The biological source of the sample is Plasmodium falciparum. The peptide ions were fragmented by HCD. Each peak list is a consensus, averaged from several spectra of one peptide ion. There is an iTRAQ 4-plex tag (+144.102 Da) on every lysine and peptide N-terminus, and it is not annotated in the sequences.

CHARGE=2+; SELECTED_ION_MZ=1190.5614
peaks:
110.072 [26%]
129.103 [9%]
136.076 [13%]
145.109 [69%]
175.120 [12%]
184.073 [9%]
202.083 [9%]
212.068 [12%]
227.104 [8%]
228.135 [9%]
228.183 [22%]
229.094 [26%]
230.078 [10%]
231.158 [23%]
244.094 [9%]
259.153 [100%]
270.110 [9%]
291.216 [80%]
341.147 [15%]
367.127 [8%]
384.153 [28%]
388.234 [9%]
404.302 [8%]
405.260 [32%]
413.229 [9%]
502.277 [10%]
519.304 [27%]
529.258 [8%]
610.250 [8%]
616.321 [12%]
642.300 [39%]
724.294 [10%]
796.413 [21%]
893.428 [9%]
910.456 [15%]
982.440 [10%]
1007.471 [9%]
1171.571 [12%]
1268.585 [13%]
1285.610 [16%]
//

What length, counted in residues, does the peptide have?
18 residues long.

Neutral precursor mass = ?
Using (m/z − 1.00728) × 2, the mass is 2379.108 Da.

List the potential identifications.
NPGDNPENINFNNYNNNK - firm, 99%

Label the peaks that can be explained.
mz,ion
136.076,imm(Y)
145.109,tag ion
202.083,internal DN-CO
227.104,internal PE
228.135,internal NI
229.094,internal NN
230.078,internal DN
231.158,a(1)
244.094,internal EN
259.153,b(1)
270.110,internal PGD
291.216,y(1)
341.147,internal NPE
384.153,internal PGDN
388.234,y(2)-NH3
405.260,y(2)
413.229,b(3)
502.277,y(3)-NH3
519.304,y(3)
610.250,internal PGDNPE
616.321,y(4)-NH3
642.300,b(5)
796.413,y(5)
893.428,y(6)-NH3
910.456,y(6)
982.440,b(8)
1007.471,y(7)-NH3
1171.571,y(8)
1268.585,y(9)-NH3
1285.610,y(9)

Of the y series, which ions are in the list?
y1, y2, y3, y5, y6, y8 and y9.

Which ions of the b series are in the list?
b1, b3, b5 and b8.

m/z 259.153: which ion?
m/z 259.153 is identified as b(1), representing the first residue (N), charge 1+.